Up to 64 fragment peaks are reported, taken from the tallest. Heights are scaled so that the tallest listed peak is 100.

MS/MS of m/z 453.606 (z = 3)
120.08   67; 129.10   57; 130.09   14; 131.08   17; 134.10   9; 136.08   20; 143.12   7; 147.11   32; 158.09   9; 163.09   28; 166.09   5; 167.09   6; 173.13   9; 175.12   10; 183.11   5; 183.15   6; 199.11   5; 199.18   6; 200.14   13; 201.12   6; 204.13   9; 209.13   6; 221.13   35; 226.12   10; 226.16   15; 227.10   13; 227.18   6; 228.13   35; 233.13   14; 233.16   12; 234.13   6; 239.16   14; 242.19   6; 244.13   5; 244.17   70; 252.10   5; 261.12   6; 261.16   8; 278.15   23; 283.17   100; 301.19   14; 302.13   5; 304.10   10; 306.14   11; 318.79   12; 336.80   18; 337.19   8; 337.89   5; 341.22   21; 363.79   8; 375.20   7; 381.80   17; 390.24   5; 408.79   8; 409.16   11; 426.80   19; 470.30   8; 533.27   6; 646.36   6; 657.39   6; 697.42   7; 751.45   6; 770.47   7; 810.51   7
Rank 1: TFLNILIKD[+57.0215]PK
Confidence: long shot, 20%
Also possible: [+57.0215]-TFLNILIKDPK, long shot, 15%; none of these, likely, 65%
Observed mass: 1357.796 Da
Identified fragments under the best match: 244.17 [y2], 120.08 [imm. F], 129.10 [y1-H2O], 221.13 [a2], 147.11 [y1], 341.22 [LNI internal], 226.16 [y2-H2O], 130.09 [y1-NH3], 770.47 [y6], 375.20 [FLN internal], 657.39 [y5]

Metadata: Protease for the digest: trypsin. Note that the data were acquired on Q Exactive HF with HCD fragmentation.